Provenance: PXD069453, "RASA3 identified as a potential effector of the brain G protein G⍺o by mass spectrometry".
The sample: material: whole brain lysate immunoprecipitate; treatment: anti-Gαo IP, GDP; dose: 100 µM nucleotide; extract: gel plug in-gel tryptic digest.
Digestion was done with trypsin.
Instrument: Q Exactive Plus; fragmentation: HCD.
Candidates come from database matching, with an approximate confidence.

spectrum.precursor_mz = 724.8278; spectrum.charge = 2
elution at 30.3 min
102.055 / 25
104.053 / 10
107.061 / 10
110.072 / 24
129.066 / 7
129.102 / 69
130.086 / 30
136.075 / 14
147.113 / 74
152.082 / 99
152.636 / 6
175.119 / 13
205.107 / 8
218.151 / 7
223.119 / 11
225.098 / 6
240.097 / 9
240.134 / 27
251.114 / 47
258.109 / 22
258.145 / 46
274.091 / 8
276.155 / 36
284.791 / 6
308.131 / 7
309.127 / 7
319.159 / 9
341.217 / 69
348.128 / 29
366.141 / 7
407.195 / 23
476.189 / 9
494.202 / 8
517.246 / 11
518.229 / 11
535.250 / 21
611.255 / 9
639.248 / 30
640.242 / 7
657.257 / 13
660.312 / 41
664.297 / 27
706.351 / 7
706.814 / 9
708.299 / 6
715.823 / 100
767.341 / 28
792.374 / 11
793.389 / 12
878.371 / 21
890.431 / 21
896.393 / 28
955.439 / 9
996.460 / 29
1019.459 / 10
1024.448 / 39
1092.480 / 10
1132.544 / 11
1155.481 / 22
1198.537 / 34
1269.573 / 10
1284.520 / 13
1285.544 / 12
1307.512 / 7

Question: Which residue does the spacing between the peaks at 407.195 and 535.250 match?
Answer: The spacing comes out at 128.055. That corresponds to glutamine (Q), residue mass 128.059.

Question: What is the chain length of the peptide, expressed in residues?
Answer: 11 residues long.

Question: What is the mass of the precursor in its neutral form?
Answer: The m/z less the proton mass (1.00728), all multiplied by 2, is 1447.641 Da.

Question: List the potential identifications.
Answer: (ac)-HADQYKEQMEK, 90%

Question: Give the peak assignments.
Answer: y1 147.113 | y2 276.155 | y3 407.195 | y4 535.250 | y5 664.297 | y9 1198.537 | y10 1269.573 | b2 251.114 | b3 366.141 | b4 494.202 | b5 657.257 | y1-18 129.102 | y1-17 130.086 | y2-18 258.145 | y4-18 517.246 | y4-17 518.229 | b3-18 348.128 | b4-18 476.189 | b5-18 639.248 | b5-17 640.242 | b6-18 767.341 | b7-18 896.393 | b8-18 1024.448 | b9-18 1155.481 | b10-18 1284.520 | a1 152.082 | a2 223.119 | precursor-18(2+) 715.823 | int. EQ-18 240.097 | int. EQ 258.109 | E immonium 102.055 | M immonium 104.053 | H immonium 110.072 | Y immonium 136.075

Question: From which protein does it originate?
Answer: Myosin-10 (Myh10, Q61879), residues 1864 to 1874.